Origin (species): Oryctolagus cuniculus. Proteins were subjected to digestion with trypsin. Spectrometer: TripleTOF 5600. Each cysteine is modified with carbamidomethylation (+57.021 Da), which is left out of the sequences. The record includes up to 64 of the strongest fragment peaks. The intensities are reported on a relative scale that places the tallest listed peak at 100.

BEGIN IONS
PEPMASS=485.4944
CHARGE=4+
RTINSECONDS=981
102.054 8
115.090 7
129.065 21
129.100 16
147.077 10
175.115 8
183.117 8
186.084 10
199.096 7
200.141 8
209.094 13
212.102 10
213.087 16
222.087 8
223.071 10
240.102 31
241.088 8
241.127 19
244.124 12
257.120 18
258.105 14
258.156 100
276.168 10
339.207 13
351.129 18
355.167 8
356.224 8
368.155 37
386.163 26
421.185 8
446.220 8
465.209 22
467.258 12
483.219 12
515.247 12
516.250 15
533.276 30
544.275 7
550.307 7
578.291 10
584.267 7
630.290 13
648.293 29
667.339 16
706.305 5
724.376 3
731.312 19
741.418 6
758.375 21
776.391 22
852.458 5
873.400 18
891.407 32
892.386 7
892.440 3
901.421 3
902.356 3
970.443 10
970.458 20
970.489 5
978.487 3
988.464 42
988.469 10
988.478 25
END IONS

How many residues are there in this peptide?
Number of residues: 17.

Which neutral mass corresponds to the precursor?
First m/z − 1.00728, then × 4: 1937.948 Da.

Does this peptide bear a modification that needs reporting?
The answer is no.

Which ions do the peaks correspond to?
- y2-H2O, 258.156
- b3-H2O, 368.155
- y7, 891.407
- b2-H2O, 240.102
- y4, 533.276
- y5, 648.293
- b3, 386.163
- b4-H2O, 465.209
- y6, 776.391
- y6-H2O, 758.375
- internal AG, 129.065
- y8-H2O, 970.458
- y7-H2O, 873.400
- b6, 667.339
- internal PD, 213.087
- y4-NH3, 516.250
- b2, 258.105
- y5-H2O, 630.290
- b4, 483.219
- y4-H2O, 515.247
- internal QQPL, 467.258
- b5-H2O, 578.291
- y8, 988.469
- y2, 276.168
- a1, 102.054
- y7 2+, 446.220
- y9 2+, 544.275
- internal PDKDQ, 584.267
- b7, 724.376

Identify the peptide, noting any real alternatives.
1. EQQPLAGQVPDKDQETR | near certain